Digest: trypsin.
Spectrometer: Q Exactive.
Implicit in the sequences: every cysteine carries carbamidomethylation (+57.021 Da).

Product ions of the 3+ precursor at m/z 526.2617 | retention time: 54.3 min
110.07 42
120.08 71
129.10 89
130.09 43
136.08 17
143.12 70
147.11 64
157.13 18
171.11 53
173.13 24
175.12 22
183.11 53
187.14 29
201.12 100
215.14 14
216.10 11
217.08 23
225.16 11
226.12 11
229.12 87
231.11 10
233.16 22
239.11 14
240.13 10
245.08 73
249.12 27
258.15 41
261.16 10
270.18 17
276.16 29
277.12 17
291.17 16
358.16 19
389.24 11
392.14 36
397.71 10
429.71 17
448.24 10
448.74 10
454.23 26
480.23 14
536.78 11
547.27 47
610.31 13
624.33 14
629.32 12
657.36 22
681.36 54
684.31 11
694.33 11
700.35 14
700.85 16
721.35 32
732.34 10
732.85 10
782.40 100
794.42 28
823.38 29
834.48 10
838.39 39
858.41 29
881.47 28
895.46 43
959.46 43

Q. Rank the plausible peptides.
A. LDEFITHNM[Oxidation]ALEK
Probability: 99%

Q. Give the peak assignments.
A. 201.12 (a2), 129.10 (y1-18), 229.12 (b2), 120.08 (Imm-F), 147.11 (y1), 959.46 (y8), 130.09 (y1-17), 895.46 (y8-64), 110.07 (Imm-H), 258.15 (y2-18), 392.14 (internal DEF), 721.35 (y6), 276.16 (y2), 858.41 (y7), 794.42 (y7-64), 657.36 (y6-64), 358.16 (b3), 429.71 (y7^2+), 700.85 (y12-64^2+ 13C), 700.35 (y12-64^2+), 480.23 (y8^2+), 610.31 (y10^2+), 536.78 (y9^2+), 389.24 (y3), 448.74 (y8-64^2+ 13C), 732.85 (y12^2+ 13C), 732.34 (y12^2+), 448.24 (y8-64^2+), 397.71 (y7-64^2+)

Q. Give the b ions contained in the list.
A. b2 and b3.

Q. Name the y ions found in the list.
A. y1, y2, y3, y6, y7, y8, y9, y10 and y12.

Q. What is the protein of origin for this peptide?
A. Enoyl reductase (ER) domain-containing protein (LOC127357745, A0A8P4GNS5), residues 387 to 399.